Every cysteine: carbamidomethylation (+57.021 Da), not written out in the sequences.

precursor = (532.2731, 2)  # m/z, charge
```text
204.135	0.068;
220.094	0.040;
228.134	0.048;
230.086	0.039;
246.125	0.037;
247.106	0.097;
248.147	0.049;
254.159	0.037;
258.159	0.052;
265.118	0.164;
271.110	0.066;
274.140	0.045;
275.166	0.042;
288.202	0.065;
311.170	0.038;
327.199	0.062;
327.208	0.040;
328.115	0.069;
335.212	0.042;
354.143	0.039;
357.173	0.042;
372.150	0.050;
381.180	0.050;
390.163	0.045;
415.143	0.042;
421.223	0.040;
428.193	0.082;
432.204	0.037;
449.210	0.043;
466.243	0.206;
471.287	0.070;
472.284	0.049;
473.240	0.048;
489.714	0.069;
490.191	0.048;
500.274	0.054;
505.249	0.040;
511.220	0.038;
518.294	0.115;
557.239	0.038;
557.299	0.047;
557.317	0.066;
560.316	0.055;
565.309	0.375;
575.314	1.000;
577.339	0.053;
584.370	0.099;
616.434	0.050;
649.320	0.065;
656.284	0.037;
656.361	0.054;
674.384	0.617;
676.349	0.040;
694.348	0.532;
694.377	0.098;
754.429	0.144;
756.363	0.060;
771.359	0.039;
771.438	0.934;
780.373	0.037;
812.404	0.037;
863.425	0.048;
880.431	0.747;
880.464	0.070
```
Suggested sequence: EYPVGTEIR
Match probability: 0.99
Modified residues: none | Bond coverage: 5 of 8 | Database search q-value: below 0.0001 | Observed mass: 1062.532 Da | Stretches of unproven order: E1-Y2, T6-E7, I8-R9
What each peak is:
m/z 575.314: y5
m/z 771.438: y7
m/z 674.384: y6
m/z 265.118: a2
m/z 518.294: y4
m/z 288.202: y2
m/z 500.274: y4-H2O
m/z 372.150: b3-H2O
m/z 557.299: y5-H2O
m/z 390.163: b3
Probable co-eluting peptide: GQWEVQYR (2+), giving y3 466.243, y4 565.309, y5 694.348, y6 880.431

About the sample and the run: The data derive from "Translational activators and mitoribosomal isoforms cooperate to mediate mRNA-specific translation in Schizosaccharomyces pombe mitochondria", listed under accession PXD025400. Sample from Schizosaccharomyces pombe 927. Recorded for this sample: material: mitochondria; extract: anti-cMyc immunoprecipitate. Digested with trypsin. The instrument was timsTOF Pro.